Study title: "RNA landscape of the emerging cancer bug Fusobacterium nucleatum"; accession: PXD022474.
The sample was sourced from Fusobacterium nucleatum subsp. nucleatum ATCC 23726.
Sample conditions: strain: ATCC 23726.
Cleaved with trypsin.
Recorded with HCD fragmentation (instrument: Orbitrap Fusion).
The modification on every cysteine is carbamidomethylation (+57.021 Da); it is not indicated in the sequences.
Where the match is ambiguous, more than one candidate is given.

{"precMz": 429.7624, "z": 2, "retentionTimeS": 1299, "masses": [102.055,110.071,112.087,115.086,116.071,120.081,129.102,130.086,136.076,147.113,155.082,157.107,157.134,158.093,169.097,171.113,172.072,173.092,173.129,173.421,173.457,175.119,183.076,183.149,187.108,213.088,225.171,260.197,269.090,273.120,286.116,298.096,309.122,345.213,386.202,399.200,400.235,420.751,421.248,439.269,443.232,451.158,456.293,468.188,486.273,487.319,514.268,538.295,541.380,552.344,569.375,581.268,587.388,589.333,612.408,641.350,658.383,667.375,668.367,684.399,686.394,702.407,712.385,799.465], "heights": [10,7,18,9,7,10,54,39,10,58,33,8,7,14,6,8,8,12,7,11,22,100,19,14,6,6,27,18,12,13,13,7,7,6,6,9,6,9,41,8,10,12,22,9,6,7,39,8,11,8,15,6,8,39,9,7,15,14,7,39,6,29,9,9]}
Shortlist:
1) RISVLDR - confident
PTMs: none
Error: +2.3 ppm
Matched intensity: 38%
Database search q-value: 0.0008
From protein: Pyruvate:ferredoxin (Flavodoxin) oxidoreductase (nifJ, A0A3P1VZP4)
Residues: 323-329
Measured neutral mass: 857.510 Da
Fragment ions:
y1	175.119
y5	589.333
y6	702.407
b4	456.293
b5	569.375
b6	684.399
y1-H2O	157.107
y1-NH3	158.093
y2-NH3	273.120
y3-NH3	386.202
b4-NH3	439.269
b5-NH3	552.344
b6-NH3	667.375
a5	541.380
precursor-H2O 2+	420.751
precursor-NH3 2+	421.248
imm(R-NH3)	112.087